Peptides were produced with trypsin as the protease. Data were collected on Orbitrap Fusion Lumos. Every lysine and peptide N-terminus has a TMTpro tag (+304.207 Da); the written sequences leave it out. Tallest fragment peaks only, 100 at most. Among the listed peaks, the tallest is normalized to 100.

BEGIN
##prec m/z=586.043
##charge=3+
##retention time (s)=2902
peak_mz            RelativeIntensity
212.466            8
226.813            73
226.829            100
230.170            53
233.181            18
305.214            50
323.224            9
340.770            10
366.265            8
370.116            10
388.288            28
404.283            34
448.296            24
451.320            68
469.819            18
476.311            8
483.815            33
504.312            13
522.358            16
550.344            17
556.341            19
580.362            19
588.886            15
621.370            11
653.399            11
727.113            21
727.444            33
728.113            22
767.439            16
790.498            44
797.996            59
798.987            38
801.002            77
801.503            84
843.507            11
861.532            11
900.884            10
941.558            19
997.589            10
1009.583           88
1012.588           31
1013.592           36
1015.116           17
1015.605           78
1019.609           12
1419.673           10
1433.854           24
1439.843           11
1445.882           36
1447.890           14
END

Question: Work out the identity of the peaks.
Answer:
cleaved tag	305.214
b3^2	448.296
y1	451.320
b4^2	483.815
y2	580.362
b6^2	588.886
b7^2	653.399
y4	790.498
y5	861.532
y7	1019.609

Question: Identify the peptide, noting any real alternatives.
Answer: KASAPLQ(+0.98)K (confidence 0.98)

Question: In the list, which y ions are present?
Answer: y1, y2, y4, y5 and y7.

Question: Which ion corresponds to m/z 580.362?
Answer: m/z 580.362 = y2; the last 2 residues (QK), charge 1+.

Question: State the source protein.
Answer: LysM domain-containing protein (Bd0063, Q6MRL4), residues 170 to 177.

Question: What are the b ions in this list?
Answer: b3, b4, b6 and b7.